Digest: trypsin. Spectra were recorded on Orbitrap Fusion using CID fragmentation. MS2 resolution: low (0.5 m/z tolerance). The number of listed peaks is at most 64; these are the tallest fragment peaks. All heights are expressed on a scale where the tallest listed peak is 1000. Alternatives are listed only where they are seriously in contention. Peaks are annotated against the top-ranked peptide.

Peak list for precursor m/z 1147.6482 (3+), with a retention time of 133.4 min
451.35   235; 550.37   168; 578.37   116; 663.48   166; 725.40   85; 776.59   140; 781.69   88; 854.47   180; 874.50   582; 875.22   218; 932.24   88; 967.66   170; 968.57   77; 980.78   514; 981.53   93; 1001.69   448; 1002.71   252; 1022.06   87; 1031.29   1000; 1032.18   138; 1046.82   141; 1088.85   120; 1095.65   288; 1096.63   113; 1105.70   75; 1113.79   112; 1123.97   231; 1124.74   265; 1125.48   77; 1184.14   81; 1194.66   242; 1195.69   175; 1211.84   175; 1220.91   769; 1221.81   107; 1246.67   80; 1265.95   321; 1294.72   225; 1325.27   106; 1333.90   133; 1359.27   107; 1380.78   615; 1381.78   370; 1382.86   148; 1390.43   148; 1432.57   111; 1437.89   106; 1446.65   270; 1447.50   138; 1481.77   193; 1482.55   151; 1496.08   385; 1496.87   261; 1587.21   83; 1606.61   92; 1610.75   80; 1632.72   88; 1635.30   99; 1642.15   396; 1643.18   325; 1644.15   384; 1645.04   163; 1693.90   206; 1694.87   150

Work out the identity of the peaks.
y(1) +K(+304.21) = 451.35, y(2) +V = 550.37, y(3) +I = 663.48, y(4) +L = 776.59, y(6) +PQ = 1001.69, y(8)^2 +K(+304.21)Q = 781.69, y(10)^2 +GE = 874.50, y(11)^2 +D = 932.24, y(12)^2 +P = 980.78, y(13)^2 +T = 1031.29, y(14)^2 +D = 1088.85, y(18)^2 = 1294.72, y(19)^2 +E = 1359.27, y(20)^2 +F = 1432.57, b(3) +(+304.21)-SSV = 578.37, b(4) +F = 725.40, b(5) +E = 854.47, b(6) +L = 967.66, b(7) +Q = 1095.65, b(8) +V = 1194.66, b(10) +AD = 1380.78, b(11) +T = 1481.77, b(13) +PD = 1693.90, b(17)^2 = 1220.91, b(21)^2 = 1446.65, b(22)^2 +V = 1496.08, b(17)-H2O^2 = 1211.84, b(6) 13C = 968.57, y(6) 13C = 1002.71, b(7) 13C = 1096.63, b(8) 13C = 1195.69, b(10) 13C = 1381.78, b(13) 13C = 1694.87

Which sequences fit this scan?
(+304.21)-SSVFELQVADTPDGEK(+304.21)QPQLIVK(+304.21) (99%)

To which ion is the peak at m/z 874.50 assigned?
Assignment for m/z 874.50: y(10)^2, i.e. the last 10 residues (GEKQPQLIVK), charge 2+.

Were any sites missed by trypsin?
Missed after K16; count 1.

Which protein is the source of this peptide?
Protocadherin-7 (PCDH7, O60245), residues 241 to 263.